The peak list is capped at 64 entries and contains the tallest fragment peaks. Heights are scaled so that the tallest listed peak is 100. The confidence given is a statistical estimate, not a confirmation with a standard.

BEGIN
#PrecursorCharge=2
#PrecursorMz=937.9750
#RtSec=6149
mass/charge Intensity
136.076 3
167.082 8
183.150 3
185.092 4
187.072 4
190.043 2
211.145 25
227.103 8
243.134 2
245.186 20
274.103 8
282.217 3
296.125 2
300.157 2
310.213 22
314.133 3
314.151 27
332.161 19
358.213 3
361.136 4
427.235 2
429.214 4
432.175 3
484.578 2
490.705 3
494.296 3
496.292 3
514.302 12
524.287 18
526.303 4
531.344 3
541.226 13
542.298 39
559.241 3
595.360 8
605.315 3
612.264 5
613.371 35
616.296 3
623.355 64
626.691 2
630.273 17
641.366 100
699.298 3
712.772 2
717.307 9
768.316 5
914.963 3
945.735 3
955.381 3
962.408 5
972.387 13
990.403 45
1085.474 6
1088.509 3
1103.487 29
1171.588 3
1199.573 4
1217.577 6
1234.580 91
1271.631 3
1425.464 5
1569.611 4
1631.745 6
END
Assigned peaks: y2 +LL at 245.186; y6 at 605.315; y13 at 1234.580; b2 +PS at 185.092; b3 +F at 332.161; b4 +P at 429.214; b5 +L at 542.298; b6 +V at 641.366; b2-H2O at 167.082; b3-H2O at 314.151; b5-H2O at 524.287; b6-H2O at 623.355; a5 at 514.302; a6 at 613.371; internal-PL-CO at 183.150; internal-GE at 187.072; internal-PL at 211.145; internal-PE at 227.103; internal-EL at 243.134; internal-SGE at 274.103; internal-PES-H2O at 296.125; internal-GEL at 300.157; internal-PLV at 310.213; internal-PES at 314.133; internal-FPL at 358.213; internal-SSGE at 361.136; internal-PESSSA at 559.241
Assignment: PSFPLVPESSSAASSGELL
Assignment confidence: 90%
Mods: none
Formula: C83H131N19O30
Precursor error: +2.4 ppm
Explained intensity: 69%
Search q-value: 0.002
Protein: Golgi reassembly-stacking protein 2 (GORASP2, Q9H8Y8)
Position in protein: 366-384
Stretches of unproven order: P1-S2, P7-A13, S14-E17

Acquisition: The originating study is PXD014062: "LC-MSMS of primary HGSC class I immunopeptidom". In terms of species, the sample is from Homo sapiens. Experimental condition: material: ovarian tumor tissue; clinical group: high-grade serous ovarian carcinoma; extract: MHC class I immunoprecipitated peptides (W6/32). Measurement was carried out with no protease digestion. Tandem mass spectra were obtained on Q Exactive HF.